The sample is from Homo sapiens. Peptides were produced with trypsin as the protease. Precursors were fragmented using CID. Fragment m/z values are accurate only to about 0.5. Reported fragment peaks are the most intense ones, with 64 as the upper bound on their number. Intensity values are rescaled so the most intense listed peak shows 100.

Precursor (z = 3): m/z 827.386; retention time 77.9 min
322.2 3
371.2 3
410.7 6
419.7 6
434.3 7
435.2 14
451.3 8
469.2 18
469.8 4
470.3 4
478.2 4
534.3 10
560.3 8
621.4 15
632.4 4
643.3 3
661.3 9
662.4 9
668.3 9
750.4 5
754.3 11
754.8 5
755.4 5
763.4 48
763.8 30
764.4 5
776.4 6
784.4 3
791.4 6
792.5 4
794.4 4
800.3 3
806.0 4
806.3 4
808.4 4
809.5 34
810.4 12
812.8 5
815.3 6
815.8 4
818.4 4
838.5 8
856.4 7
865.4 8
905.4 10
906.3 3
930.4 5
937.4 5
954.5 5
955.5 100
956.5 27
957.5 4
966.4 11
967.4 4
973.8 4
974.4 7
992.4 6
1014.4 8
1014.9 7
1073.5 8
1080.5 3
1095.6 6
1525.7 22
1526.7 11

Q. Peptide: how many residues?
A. Its length is 19 residues.

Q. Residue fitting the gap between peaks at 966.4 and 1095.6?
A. Gap of 129.2 observed, consistent with residue mass 129.0 for glutamate (E).

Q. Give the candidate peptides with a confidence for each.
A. (tmtpro)-ESM(ox)STVPADFETDESVLM(ox)R, probability 99%

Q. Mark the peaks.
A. 322.2 y2; 434.3 b1; 435.2 y3; 534.3 y4; 621.4 y5; 668.3 b3; 750.4 y6; 754.3 y13-H2O^2; 763.4 y13^2; 808.4 b12^2; 812.8 y14^2; 838.5 b5-H2O; 856.4 b5; 865.4 y7; 930.4 b14^2; 937.4 b6-H2O; 955.5 b6; 956.5 b6 13C; 966.4 y8; 967.4 y8 13C; 1014.4 b16-H2O^2; 1095.6 y9; 1525.7 y13; 1526.7 y13 13C

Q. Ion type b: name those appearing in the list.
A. b1, b3, b5, b6, b12 and b14.

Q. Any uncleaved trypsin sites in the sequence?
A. No missed cleavages.

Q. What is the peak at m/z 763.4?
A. You are looking at y13^2 at m/z 763.4, which corresponds to the last 13 residues (PADFETDESVLMR), charge 2+.